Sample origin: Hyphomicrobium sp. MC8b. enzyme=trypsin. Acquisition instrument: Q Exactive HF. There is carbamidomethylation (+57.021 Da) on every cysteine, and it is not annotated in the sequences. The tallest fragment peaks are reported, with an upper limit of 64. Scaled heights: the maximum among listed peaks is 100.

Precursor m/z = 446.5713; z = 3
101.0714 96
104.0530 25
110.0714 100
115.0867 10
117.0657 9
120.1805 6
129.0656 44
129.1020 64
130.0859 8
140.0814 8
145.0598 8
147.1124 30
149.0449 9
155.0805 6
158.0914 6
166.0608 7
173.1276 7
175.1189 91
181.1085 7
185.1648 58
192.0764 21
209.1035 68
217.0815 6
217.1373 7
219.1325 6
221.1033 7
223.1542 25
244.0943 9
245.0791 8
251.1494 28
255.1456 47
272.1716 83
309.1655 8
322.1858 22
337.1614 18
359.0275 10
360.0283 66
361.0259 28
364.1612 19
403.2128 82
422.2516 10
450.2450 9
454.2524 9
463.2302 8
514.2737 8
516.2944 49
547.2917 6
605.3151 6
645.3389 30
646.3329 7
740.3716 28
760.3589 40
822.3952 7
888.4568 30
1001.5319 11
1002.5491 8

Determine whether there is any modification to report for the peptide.
No, none.

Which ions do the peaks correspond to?
175.1189 (y1 +R), 272.1716 (y2 +P), 403.2128 (y3 +M), 516.2944 (y4 +I), 645.3389 (y5 +E), 760.3589 (y6 +D), 888.4568 (y7 +K), 1001.5319 (y8 +L), 605.3151 (y10++ +AH), 129.0656 (b2 +GA), 337.1614 (b4 +AH), 450.2450 (b5 +L), 158.0914 (y1-NH3), 255.1456 (y2-NH3), 101.0714 (a2), 309.1655 (a4), 422.2516 (a5), 181.1085 (int. AH-CO), 209.1035 (int. AH), 223.1542 (int. HL-CO), 251.1494 (int. HL), 322.1858 (int. AHL), 104.0530 (imm M), 110.0714 (imm H)

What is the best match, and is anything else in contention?
GAAHLKDEIMPR
Probability: 99%
Other possibilities: none

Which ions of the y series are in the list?
y1, y2, y3, y4, y5, y6, y7, y8 and y10.

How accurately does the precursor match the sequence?
From the calculated m/z, 446.5713, an error of -0.1 ppm follows.

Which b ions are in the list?
b2, b4 and b5.

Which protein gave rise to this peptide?
Argininosuccinate synthase (argG, N0BHP6, Hyphomicrobium denitrificans), residues 305 to 316.